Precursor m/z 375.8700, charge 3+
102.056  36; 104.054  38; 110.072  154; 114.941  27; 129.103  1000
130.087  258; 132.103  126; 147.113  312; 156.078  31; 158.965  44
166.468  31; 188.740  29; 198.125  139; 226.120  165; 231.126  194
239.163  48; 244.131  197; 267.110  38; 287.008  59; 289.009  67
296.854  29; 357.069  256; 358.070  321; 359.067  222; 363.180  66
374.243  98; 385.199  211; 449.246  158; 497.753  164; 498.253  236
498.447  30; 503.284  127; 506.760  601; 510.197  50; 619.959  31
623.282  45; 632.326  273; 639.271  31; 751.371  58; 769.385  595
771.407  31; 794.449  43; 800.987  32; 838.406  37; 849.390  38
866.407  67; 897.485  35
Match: LN(deam)KHEENLK, probability 99%
Calculated monoisotopic mass: 1124.5826 Da
Explained intensity: 69%
Cleavages seen: 8 of 8
Protein's organism: Homo sapiens
Order taken from the database: none
Annotated peaks: y1 +K 147.113; y3 +NL 374.243; y4 +E 503.284; y5 +E 632.326; y6 +H 769.385; y6++ 385.199; y7 +K 897.485; y7++ 449.246; y8++ +N(deam) 506.760; b7 866.407; y1-H2O 129.103; y1-NH3 130.087; y6-H2O 751.371; y8-H2O++ 497.753; y8-NH3++ 498.253; b7-NH3 849.390; a7 838.406; internal N(deam)K 244.131; internal HE 267.110; internal HEEN 510.197; immonium E 102.056; immonium H 110.072

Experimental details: Species of origin: Homo sapiens. Recorded for this sample: material: cell line. Proteins were proteolysed with trypsin. Fragment ions were generated by HCD.